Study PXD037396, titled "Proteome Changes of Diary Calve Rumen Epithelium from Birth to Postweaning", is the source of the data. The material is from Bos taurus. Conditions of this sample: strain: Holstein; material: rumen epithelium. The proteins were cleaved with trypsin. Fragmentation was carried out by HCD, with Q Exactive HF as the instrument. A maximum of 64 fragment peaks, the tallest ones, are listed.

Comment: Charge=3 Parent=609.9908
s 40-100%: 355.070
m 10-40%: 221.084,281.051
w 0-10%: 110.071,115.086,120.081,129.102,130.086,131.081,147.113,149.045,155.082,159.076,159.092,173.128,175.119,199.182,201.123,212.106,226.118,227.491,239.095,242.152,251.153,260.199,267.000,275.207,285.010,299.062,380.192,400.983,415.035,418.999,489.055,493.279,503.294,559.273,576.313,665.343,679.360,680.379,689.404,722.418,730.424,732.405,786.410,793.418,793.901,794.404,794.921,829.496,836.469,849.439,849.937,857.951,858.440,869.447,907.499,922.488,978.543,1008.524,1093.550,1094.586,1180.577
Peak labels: [(147.113, "y1 +K"), (260.199, "y2 +L"), (722.418, "y6"), (922.488, "y8 +EA"), (793.901, "y14^2+"), (857.951, "y15^2+ +Q"), (242.152, "b2 +IQ"), (680.379, "b6"), (129.102, "y1-18"), (130.086, "y1-17"), (849.439, "y15-17^2+"), (120.081, "imm. F"), (794.404, "y14^2+ iso1"), (849.937, "y15-17^2+ iso1")]
Best candidate: IQARPNPEEALSDFLK - 90%
Elemental formula: C81H130N22O26; Precursor mass error: -1.1 ppm; Matched intensity: 17%; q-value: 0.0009; Measured neutral mass: 1826.951 Da; Residues whose order the peaks leave open: A3-N6, P7-E8, E9-A10, L11-F14
Probable co-eluting peptide: IEHLWPQGPSTVDAAFLWDKK [z=4] - y2 275.207, b3 380.192, b4 493.279, y4 576.313, b5 679.360, y5 689.404, y6 836.469, y8 978.543